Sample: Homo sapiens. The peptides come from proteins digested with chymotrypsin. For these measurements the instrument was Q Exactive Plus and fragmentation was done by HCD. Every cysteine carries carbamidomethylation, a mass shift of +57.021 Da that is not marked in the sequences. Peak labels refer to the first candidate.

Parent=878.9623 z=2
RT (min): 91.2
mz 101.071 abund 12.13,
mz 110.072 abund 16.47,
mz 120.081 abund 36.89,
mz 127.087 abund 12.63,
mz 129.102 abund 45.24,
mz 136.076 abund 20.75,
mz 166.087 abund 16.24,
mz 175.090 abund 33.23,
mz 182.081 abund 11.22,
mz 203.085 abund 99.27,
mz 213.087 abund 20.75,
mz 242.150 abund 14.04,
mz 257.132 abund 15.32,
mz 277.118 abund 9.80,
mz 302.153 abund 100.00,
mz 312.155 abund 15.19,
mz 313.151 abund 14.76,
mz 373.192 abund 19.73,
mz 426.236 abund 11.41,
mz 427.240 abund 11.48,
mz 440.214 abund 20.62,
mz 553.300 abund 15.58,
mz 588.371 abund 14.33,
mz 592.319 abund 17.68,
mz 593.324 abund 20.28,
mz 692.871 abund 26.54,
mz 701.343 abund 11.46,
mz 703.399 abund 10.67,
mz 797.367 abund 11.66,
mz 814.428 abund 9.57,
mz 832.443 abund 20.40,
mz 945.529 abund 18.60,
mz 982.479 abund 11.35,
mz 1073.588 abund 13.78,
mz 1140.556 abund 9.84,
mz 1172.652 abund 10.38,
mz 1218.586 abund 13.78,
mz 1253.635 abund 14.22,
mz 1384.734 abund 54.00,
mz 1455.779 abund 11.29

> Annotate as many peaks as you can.
y6 = 588.371, y7 +D = 703.399, y8 +E = 832.443, y9 +I = 945.529, y10 +Q = 1073.588, y11 +V = 1172.652, y13 +PD = 1384.734, y13++ = 692.871, y14 +A = 1455.779, b2 +AM = 203.085, b3 +V = 302.153, b4 +A = 373.192, y8-H2O = 814.428, a2 = 175.090, int. PD = 213.087, int. QI = 242.150, int. PDV = 312.155, int. PDVQ = 440.214, int. PDVQI = 553.300, imm(Q) = 101.071

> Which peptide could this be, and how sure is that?
AMVAPDVQIEDGKGTIL
How sure: almost certain, 99%

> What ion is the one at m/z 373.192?
The annotation at m/z 373.192 is b4, which stands for the first 4 residues (AMVA), charge 1+.

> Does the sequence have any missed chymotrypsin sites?
None.

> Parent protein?
SUMO-activating enzyme subunit 2 (UBA2, Q9UBT2), residues 474 to 490.